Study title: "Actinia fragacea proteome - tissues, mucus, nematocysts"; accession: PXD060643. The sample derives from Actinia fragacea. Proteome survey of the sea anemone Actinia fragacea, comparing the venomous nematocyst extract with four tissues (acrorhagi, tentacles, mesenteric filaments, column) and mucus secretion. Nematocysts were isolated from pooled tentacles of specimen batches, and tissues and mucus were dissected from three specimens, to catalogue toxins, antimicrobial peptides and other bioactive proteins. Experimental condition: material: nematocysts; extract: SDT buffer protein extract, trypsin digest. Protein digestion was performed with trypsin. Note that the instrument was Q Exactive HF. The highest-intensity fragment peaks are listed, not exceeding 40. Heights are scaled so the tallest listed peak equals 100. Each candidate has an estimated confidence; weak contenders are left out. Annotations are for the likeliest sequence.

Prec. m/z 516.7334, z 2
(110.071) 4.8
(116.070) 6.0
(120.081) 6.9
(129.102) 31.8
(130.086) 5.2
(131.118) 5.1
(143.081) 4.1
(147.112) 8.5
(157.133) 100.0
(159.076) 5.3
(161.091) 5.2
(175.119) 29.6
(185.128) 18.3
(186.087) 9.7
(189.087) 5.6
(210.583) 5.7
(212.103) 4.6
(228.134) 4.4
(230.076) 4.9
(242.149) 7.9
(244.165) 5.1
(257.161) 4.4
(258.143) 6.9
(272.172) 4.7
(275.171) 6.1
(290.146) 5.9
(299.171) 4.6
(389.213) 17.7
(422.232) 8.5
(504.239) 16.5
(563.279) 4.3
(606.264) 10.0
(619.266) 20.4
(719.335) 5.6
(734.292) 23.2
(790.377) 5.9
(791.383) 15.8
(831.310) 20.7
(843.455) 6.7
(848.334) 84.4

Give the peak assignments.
{"y1 +R": 175.119, "y2 +D": 290.146, "y3 +V": 389.213, "y4 +D": 504.239, "y5 +D": 619.266, "y6 +D": 734.292, "y7 +N": 848.334, "b2 +AI": 185.128, "b3 +N": 299.171, "y7-NH3": 831.310, "a2": 157.133, "internal IN": 228.134, "internal ND": 230.076}

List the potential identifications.
AINDDDVDR
Estimated probability: 99%

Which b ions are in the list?
b2 and b3.

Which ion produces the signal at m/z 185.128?
m/z 185.128 is b2: the first 2 residues (AI), charge 1+.

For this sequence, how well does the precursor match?
The calculated value is m/z 516.7333, and the resulting error is +0.3 ppm.